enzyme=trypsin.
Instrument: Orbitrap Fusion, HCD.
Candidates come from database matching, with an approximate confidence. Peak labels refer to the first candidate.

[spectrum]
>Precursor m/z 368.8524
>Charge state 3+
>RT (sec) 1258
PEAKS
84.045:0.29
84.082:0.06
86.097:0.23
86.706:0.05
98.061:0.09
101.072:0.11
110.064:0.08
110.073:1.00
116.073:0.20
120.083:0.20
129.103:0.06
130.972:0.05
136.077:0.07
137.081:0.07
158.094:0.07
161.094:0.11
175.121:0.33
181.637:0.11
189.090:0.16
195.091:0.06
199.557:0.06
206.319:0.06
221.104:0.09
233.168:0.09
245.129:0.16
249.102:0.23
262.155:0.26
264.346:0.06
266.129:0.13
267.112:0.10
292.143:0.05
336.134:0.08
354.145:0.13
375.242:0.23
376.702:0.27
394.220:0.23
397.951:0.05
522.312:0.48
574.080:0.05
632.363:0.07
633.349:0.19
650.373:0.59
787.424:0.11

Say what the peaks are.
- imm. H, 110.07
- y5, 650.37
- y4, 522.31
- y1, 175.12
- imm. E-H2O, 84.05
- y2, 262.16
- y6^2, 394.22
- EH-H2O internal, 249.10
- y3, 375.24
- imm. L/I, 86.10
- imm. F, 120.08
- y5-NH3, 633.35
- y2-NH3, 245.13
- b2, 189.09
- SEH internal, 354.15
- HQ internal, 266.13
- a2, 161.09
- imm. Q, 101.07
- EH internal, 267.11
- SEH-H2O internal, 336.13
- y1-NH3, 158.09
- y5-H2O, 632.36

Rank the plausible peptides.
TSEHQFISR
Reliability: 99%

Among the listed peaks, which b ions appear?
b2.

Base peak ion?
m/z 110.073 corresponds to imm. H, i.e. the immonium ion of histidine.

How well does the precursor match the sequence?
The computed m/z is 368.8526; the error is therefore -0.5 ppm.

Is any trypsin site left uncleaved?
Missed cleavages: none.